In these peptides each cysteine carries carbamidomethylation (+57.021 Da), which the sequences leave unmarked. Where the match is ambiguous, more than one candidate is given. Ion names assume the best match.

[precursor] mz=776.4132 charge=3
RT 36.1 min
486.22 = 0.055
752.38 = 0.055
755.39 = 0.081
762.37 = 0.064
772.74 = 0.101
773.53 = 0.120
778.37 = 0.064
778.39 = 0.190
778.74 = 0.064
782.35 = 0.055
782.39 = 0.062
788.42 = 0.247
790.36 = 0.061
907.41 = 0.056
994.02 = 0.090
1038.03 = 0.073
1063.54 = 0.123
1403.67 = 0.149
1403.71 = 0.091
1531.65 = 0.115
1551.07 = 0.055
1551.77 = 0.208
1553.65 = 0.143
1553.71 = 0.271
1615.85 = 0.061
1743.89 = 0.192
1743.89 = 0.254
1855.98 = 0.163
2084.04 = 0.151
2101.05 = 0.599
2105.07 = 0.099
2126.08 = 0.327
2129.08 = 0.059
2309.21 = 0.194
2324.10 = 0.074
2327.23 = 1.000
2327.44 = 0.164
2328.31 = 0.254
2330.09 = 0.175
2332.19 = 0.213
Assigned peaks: 486.22 [int. DELQ], 788.42 [y7], 1403.67 [y12], 1615.85 [y14], 1743.89 [y15], 2101.05 [y18], 2327.23 [p]
Best candidate: LIDELQLVRDENTPADTKTR - strong
PTMs: none
Molecular formula: C98H167N29O36
Calculated monoisotopic mass: 2326.2129 Da
Precursor mass error: +2.1 ppm
Matched intensity: 36%
Cleavages seen: 5 of 19
Order not shown by the fragments: D3-L5, L7-V8, R9-T13, P14-R20

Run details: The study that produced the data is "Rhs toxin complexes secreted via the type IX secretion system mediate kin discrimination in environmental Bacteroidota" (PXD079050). The material is from Chryseobacterium nematophagum. Experimental condition: material: culture supernatant (secreted proteins); time: overnight culture; extract: TCA precipitation. Digest: trypsin. Measurements were performed with timsTOF HT as the instrument.